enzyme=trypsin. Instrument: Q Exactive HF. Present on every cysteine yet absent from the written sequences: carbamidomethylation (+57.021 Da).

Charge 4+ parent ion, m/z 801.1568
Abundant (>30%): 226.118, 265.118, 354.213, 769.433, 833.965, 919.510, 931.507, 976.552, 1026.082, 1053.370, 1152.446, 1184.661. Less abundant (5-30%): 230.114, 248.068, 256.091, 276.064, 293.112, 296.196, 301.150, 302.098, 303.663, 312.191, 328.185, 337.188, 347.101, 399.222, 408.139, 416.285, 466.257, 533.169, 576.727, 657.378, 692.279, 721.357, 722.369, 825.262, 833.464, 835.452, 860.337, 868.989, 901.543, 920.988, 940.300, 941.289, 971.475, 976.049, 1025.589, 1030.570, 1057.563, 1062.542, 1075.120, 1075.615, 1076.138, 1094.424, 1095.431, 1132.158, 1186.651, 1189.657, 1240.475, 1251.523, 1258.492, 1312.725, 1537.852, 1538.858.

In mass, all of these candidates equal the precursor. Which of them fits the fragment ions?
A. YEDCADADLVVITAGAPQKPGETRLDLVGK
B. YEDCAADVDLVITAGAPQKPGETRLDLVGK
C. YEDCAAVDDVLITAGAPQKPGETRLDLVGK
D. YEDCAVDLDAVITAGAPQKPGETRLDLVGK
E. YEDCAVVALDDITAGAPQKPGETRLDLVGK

(A)
For the b and y ions, the match counts are 19 for A, 16 for B, 13 for C, 15 for D and 13 for E.

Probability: 99%
Assigned peaks: y4 at 416.285, y8 at 901.543, y9 at 1030.570, y11 at 1184.661, y14 at 1537.852, y14++ at 769.433, y16++ at 833.464, y17++ at 868.989, y18++ at 919.510, y19++ at 976.049, y20++ at 1025.589, y21++ at 1075.120, b2 at 293.112, b3 at 408.139, b7 at 825.262, b8 at 940.300, b9 at 1053.370, b10 at 1152.446, b11 at 1251.523, a2 at 265.118, int(PQ) at 226.118, int(TAG) at 230.114, int(DC-CO) at 248.068, int(DC) at 276.064, int(TAGA) at 301.150, int(DAD) at 302.098, int(DLV) at 328.185, int(DCA) at 347.101, int(PQK) at 354.213, int(ADLV) at 399.222, y16++ M+1 at 833.965, y19++ M+1 at 976.552, y20++ M+1 at 1026.082, y14 M+1 at 1538.858